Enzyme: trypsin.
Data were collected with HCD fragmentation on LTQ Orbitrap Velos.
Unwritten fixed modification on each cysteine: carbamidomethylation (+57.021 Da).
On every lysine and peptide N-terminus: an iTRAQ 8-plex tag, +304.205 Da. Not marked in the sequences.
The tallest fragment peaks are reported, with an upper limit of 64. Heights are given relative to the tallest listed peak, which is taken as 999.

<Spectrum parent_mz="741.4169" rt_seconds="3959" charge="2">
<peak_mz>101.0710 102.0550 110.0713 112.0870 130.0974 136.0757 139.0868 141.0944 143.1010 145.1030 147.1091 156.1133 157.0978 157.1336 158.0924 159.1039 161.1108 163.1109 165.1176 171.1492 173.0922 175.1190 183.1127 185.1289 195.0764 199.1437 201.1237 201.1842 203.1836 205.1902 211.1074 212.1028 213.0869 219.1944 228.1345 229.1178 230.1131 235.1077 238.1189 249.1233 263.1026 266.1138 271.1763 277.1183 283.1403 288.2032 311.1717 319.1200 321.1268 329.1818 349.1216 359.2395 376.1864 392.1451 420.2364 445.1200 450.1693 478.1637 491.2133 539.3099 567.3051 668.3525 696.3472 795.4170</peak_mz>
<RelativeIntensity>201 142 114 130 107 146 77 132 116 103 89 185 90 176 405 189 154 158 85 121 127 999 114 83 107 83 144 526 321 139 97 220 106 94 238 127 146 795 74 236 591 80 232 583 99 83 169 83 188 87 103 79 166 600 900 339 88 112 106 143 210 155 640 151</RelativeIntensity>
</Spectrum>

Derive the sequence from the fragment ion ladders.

Precursor at m/z 741.4169 and 2+, hence neutral mass 1480.819 Da.

Starting from water plus a proton (19.018), the y series reads from the C-terminus:
y1 175.1190: +156.1012 = R
y2 288.2032: +113.0842 = L/I
y3 359.2395: +71.0363 = A
From the end of the y ladder to the whole peptide (MH+): 1122.59 = a gap (residues unknown)

b series, N-terminal end first, starting from the mass of a proton (1.007):
b1 420.2364: +419.2291 = D with the terminal +304.21
b2 567.3051: +147.0687 = F
b3 696.3472: +129.0421 = E
b4 795.4170: +99.0698 = V

Given the precursor mass, the b ion at 795.4170 and the y ion at 359.2395 break bonds that are 328.18 apart: a gap (residues unknown)

Together the steps give DFEV{328.18}ALR, with each open stretch written as its mass. Mass does not tell L from I, so L stands for either.

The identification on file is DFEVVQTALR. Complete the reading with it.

328.18: VQT, 328.175 by calculation
Whole peptide: calculated 1480.819 Da, measured 1480.819.

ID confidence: firm, 99%
Peaks accounted for:
y1: 175.1190
y2: 288.2032
y3: 359.2395
b1: 420.2364
b2: 567.3051
b3: 696.3472
b4: 795.4170
y1-NH3: 158.0924
y2-NH3: 271.1763
a2: 539.3099
a3: 668.3525
VQT-H2O internal: 311.1717
VQT internal: 329.1818
FEV internal: 376.1864
imm. Q: 101.0710
imm. E: 102.0550
imm. R-NH3: 112.0870